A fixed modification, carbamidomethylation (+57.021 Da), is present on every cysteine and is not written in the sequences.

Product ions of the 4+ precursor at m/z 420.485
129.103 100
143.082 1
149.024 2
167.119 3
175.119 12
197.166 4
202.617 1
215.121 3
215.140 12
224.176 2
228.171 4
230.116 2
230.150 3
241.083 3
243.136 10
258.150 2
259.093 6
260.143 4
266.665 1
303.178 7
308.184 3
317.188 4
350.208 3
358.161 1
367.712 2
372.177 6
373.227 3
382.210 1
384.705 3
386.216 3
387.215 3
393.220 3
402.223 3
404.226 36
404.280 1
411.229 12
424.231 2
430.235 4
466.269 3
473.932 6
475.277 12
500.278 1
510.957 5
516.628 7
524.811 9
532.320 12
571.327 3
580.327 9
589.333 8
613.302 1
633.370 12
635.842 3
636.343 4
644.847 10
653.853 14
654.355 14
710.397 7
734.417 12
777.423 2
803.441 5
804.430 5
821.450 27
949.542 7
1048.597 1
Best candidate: MKIEEVKSTTKTQR, probability 0.99
Elemental formula: C70H127N21O24S
Calculated monoisotopic mass: 1677.9084 Da
Protein: RuvB-like 1 (RUVBL1, Q9Y265)
Protein's organism: Homo sapiens
Peak annotations: y3 (404.226), y7 (821.450), y11++ iso1 (654.355), y11++ (653.853), internal-IE-CO (215.140), y7++ (411.229), y4 (532.320), y8++ (475.277), y1 (175.119), y5 (633.370), y6 (734.417), y11-H2O++ (644.847), internal-IE (243.136), y10-H2O++ (580.327), y9++ (524.811), y10++ (589.333), y8 (949.542), y2 (303.178), y12++ (710.397), y13+++ (516.628), internal-IEE (372.177), y12+++ (473.932), internal-EE (259.093), y7-H2O (803.441), y7-NH3 (804.430), y5++ (317.188), internal-VK (228.171), b2 (260.143), y3-H2O (386.216), b3 (373.227), y8-H2O++ (466.269), y9+++ (350.208), internal-TK (230.150), y7-H2O++ (402.223), y5-H2O++ (308.184), internal-EE-H2O (241.083), y10+++ (393.220), y4-NH3++ (258.150), y6++ (367.712), internal-TQ (230.116), y3++ (202.617), y4++ (266.665), b5-H2O (613.302), internal-EEV (358.161)

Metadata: Species: Homo sapiens. Protease: trypsin. Fragmentation type: HCD.